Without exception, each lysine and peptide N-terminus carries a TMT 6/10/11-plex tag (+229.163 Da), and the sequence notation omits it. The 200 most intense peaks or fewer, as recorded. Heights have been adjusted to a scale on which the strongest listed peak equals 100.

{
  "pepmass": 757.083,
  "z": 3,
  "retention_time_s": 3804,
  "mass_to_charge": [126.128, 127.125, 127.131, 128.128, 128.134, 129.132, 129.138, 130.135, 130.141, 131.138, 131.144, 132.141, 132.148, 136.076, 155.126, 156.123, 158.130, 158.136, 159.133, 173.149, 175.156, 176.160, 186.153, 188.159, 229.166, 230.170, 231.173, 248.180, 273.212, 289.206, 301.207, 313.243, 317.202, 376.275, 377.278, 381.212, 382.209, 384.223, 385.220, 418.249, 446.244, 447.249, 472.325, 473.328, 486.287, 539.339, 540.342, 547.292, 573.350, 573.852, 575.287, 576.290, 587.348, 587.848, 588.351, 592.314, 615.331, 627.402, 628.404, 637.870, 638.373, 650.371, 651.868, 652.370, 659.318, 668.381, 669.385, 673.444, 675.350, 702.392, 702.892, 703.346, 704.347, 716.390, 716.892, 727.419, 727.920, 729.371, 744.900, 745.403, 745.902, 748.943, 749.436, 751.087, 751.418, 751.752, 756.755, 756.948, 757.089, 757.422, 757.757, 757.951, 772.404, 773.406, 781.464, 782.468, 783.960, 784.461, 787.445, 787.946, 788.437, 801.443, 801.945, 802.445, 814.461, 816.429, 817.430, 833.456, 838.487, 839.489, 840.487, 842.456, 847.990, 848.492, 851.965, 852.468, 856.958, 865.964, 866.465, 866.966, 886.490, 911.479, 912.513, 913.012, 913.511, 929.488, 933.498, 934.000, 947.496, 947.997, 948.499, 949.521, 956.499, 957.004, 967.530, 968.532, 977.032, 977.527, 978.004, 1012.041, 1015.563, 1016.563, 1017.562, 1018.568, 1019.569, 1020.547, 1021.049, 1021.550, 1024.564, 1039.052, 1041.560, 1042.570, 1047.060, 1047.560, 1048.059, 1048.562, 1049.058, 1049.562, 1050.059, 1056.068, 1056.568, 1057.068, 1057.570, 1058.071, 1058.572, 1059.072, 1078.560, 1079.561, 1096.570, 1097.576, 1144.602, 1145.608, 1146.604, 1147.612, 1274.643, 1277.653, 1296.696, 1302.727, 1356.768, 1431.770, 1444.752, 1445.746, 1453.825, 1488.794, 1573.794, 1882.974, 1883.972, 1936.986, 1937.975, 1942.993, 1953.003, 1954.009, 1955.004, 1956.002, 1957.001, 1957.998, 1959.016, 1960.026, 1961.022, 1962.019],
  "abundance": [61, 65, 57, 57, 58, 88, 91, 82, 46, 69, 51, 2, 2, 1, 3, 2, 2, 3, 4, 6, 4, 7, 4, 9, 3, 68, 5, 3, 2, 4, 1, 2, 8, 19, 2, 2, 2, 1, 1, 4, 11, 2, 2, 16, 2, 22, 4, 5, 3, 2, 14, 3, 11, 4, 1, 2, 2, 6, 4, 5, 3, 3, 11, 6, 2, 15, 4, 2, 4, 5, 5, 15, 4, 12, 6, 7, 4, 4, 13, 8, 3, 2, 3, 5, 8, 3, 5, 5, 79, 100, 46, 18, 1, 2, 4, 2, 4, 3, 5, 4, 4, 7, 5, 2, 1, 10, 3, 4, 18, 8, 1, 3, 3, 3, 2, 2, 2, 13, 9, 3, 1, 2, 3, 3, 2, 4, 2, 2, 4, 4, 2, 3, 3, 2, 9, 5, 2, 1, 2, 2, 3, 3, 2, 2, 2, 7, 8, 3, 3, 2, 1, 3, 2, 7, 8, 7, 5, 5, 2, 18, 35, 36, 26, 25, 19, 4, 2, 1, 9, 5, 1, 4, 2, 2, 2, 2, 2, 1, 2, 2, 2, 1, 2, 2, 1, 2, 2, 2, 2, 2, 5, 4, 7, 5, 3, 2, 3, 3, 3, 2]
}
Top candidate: SEEQLKEEGIEYK
Estimated confidence: 0.99
Mods: only the fixed ones
Formula: C92[13C]12H168N19[15N]3O33
Backbone bonds with an ion: 12 of 12
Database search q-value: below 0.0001
From protein: Dihydrolipoyl dehydrogenase (DLD, F6U3F1)
Location: 405-417
Taxon: Equus caballus
Measured neutral mass: 2268.227 Da
Order not shown by the fragments: none
Labelled peaks: y1 (376.275), y2 (539.339), y3 (668.381), y4 (781.464), y5 (838.487), y6 (967.530), y7 (1096.570), y8 (1453.825), y8^2 (727.419), y9^2 (783.960), y10^2 (847.990), y11^2 (912.513), y12^2 (977.032), b1 (317.202), b2 (446.244), b3 (575.287), b4 (703.346), b5 (816.429), b6^2 (587.348), b7 (1302.727), b7^2 (651.868), b8 (1431.770), b8^2 (716.390), b9 (1488.794), b9^2 (744.900), b10^2 (801.443), b11^2 (865.964), b12^2 (947.496), y3-H2O (650.371), y6-H2O (949.521), y7-H2O (1078.560), b11-H2O^2 (856.958), a1 (289.206), a2 (418.249), a3 (547.292), a4 (675.350), a5 (788.437), parent-H2O^3 (751.087), parent-NH3^3 (751.418), parent^3 (757.089), imm Y (136.076), cleaved tag (230.170), reporter (126.128), reporter (127.125), reporter (127.131), reporter (128.128), reporter (128.134), reporter (129.132), reporter (129.138), reporter (130.135), reporter (130.141), reporter (131.138), reporter (131.144), reporter 13C (132.141), reporter 13C (132.148), cleaved tag 13C (231.173), y1 13C (377.278), b2 13C (447.249), y2 13C (540.342), b3 13C (576.290), b6^2 13C (587.848), b6^2 13C2 (588.351), b7^2 13C (652.370), y3 13C (669.385), b4 13C (704.347), b8^2 13C (716.892), y8^2 13C (727.920), b9^2 13C (745.403), b9^2 13C2 (745.902), parent-NH3^3 13C (751.752), parent^3 13C (757.422), parent^3 13C2 (757.757), y4 13C (782.468), y9^2 13C (784.461), b10^2 13C (801.945), b10^2 13C2 (802.445), b5 13C (817.430), y5 13C (839.489), y5 13C2 (840.487), y10^2 13C (848.492), b11^2 13C (866.465), b11^2 13C2 (866.966), y11^2 13C (913.012), y11^2 13C2 (913.511), b12^2 13C (947.997), b12^2 13C2 (948.499), y6 13C (968.532), y12^2 13C (977.527), y7-H2O 13C (1079.561), y7 13C (1097.576)
Probable second peptide in the scan: ANAENISIPK/2 at m/z 757.94, with y2 (473.328), b3 (486.287), b4 (615.331), y4 (673.444), b5 (729.371), b6 (842.456), b7 (929.488), b8 (1042.570)

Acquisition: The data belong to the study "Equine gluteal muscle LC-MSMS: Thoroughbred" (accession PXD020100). Origin (species): Equus caballus. Conditions of this sample: strain: Thoroughbred; material: gluteus medius muscle; mixed groups: 5 RER-susceptible and 5 control horses in one TMT11 multiplex. Proteins were subjected to digestion with trypsin. Mass spectrometer: Q Exactive HF.